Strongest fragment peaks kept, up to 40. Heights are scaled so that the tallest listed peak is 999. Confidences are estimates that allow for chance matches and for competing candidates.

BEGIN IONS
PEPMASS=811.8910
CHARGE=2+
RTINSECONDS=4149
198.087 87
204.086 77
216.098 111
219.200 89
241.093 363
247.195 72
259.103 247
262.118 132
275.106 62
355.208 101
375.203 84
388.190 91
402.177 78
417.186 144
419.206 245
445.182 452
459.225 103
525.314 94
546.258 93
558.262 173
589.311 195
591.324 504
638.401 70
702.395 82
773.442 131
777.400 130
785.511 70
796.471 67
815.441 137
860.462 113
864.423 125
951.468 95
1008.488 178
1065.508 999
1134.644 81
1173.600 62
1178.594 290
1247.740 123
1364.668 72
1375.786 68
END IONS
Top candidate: (carb)-SQWLGGSSWPGYVR
ID confidence: near certain, 99%
PTMs: carbamylation on the N-terminus
Chemical formula: C74H103N21O21
Mass error: +2.3 ppm
Intensity explained: 56%
Fragment annotation: 241.09 = b2-H2O, 259.10 = b2, 417.19 = a3, 445.18 = b3, 558.26 = b4, 591.32 = y5, 777.40 = y6, 951.47 = y8, 1008.49 = y9, 1065.51 = y10, 1178.59 = y11, 1364.67 = y12

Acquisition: Sample from Homo sapiens. Conditions of this sample: strain: BT-474; material: cultured breast cancer cells; extract: full proteome, hydrophilic strong anion exchange fractionation; fraction: 5. Precursor fragmentation: HCD.